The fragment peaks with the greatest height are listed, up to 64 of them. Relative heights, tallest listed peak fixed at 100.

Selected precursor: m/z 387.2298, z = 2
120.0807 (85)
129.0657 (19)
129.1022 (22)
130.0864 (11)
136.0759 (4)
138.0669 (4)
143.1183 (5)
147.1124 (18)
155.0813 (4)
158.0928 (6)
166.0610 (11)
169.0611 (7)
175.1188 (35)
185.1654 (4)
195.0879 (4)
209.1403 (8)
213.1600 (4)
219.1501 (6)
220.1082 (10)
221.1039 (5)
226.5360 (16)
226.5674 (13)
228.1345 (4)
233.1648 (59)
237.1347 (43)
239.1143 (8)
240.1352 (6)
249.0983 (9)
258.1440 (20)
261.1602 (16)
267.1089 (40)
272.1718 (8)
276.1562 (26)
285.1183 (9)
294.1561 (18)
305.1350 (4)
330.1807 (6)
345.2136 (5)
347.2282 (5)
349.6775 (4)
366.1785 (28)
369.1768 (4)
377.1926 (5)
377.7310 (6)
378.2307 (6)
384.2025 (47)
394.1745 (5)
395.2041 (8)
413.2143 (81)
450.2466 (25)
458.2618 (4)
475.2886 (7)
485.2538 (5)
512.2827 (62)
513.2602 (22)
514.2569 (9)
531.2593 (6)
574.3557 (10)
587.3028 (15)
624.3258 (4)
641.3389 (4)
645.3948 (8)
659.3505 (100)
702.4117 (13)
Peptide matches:
1. AGAVQSIK | 90%
Mods: none | Formula: C33H60N10O11 | Monoisotopic mass: 772.4443 Da | Matched intensity: 12% | Bond coverage: 7 of 7 | Measured neutral mass: 772.445 Da | Stretches of unproven order: none
Annotated peaks: 129.1022 = y(1)-H2O, 129.0657 = b(2), 147.1124 = y(1), 702.4117 = y(7), 130.0864 = y(1)-NH3, 574.3557 = y(5), 514.2569 = b(6), 645.3948 = y(6), 475.2886 = y(4), 347.2282 = y(3), 458.2618 = y(4)-NH3

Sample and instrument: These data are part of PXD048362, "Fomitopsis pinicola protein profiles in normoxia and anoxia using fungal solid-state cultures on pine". Taxonomy: Fomitopsis pinicola. The sample was digested using trypsin. Which instrument? Orbitrap Exploris 480.